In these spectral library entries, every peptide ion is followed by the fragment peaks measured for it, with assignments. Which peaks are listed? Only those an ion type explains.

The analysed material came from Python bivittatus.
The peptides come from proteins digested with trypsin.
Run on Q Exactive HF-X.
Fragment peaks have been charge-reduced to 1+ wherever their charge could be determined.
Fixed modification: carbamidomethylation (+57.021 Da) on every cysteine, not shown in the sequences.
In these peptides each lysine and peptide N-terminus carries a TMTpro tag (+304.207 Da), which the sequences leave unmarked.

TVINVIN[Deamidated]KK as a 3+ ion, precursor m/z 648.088
[305.214:69.7] [tag ion], [406.262:73.0] [b1], [451.320:98.4] [y1], [477.336:11.7] [a2], [505.331:82.5] [b2], [618.414:62.3] [b3], [732.458:69.2] [b4], [831.527:65.0] [b5],
[883.622:100.0] [y2], [944.612:33.5] [b6], [998.649:53.9] [y3], [1059.637:66.7] [b7], [1111.732:46.5] [y4], [1210.799:21.7] [y5], [1324.844:43.0] [y6], [1437.926:43.3] [y7],
[1491.939:18.3] [b8], [1536.999:24.8] [y8]
P(correct): 99%